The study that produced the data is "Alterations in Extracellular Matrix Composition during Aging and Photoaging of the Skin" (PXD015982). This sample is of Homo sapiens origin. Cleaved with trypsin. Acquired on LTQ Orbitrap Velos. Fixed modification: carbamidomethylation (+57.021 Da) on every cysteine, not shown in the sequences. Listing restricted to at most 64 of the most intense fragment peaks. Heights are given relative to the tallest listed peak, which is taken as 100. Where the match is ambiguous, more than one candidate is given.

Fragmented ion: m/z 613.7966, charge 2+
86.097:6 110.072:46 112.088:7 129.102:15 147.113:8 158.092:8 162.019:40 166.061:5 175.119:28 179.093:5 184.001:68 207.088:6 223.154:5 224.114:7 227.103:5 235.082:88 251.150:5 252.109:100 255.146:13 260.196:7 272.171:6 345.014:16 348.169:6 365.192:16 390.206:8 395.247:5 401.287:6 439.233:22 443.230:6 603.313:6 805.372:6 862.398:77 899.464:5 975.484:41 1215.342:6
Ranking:
1. NHLMQDEIAR - good, 85%
Modified residues: none | Elemental formula: C50H83N17O17S | Intensity explained: 64% | Bond coverage: 4 of 9 | Source protein: Putative ankyrin repeat domain-containing protein 26-like 1 (ANKRD36BP1, Q96IX9) | Location: 24-33 | Taxon: Homo sapiens | Neutral mass: 1225.579 Da | Order not shown by the fragments: N1-H2, M4-Q5, D6-A9
Matched peaks:
| m/z | ion |
|---|---|
| 252.11 | b2 |
| 235.08 | b2-NH3 |
| 862.40 | y7 |
| 110.07 | imm H |
| 975.48 | y8 |
| 175.12 | y1 |
| 365.19 | b3 |
| 158.09 | y1-NH3 |
| 112.09 | imm R-NH3 |
| 224.11 | a2 |
| 348.17 | b3-NH3 |
| 603.31 | y5 |
| 86.10 | imm L/I |
| 251.15 | internal HL |
| 223.15 | internal HL-CO |